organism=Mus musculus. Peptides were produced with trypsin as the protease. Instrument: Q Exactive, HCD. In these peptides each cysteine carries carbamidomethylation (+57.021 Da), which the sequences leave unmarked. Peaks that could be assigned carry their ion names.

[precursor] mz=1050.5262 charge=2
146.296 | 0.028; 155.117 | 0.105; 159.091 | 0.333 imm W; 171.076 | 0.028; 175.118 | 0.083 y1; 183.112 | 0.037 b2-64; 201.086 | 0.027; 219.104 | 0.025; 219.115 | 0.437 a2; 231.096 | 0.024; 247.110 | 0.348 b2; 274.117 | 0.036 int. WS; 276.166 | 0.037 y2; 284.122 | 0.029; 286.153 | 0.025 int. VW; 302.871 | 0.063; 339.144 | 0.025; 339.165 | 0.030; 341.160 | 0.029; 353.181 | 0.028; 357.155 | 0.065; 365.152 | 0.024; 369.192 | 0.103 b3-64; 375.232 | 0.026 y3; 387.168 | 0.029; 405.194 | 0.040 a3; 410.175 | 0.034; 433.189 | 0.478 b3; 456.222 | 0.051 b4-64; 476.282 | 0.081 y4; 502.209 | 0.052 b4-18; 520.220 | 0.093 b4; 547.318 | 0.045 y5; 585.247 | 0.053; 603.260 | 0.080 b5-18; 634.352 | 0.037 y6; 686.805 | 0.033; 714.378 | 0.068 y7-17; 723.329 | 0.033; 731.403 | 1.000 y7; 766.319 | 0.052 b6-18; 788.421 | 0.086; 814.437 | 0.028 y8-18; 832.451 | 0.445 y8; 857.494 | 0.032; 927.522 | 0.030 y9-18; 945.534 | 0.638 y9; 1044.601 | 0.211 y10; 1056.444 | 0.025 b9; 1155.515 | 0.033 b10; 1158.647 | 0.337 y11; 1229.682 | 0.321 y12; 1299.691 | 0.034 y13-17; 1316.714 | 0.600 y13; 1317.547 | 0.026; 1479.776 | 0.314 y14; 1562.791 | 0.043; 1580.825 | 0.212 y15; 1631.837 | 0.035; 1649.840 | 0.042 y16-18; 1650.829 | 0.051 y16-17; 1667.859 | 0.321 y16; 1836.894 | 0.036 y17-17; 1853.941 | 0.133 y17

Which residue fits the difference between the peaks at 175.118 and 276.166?
The distance between the peaks is 101.048, which fits the residue mass of threonine (T), 101.048.

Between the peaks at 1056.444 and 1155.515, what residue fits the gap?
A residue mass of 99.068, that of valine (V), matches the observed gap of 99.071.

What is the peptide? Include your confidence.
M[+15.9949]VWSTYSANVLTPSATVTR
How sure: firm, 99%

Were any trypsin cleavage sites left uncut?
None were missed.

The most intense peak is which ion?
m/z 731.403: y7, the last 7 residues (PSATVTR), charge 1+.

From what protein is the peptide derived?
Titin (Ttn, A2ASS6), residues 20130 to 20148.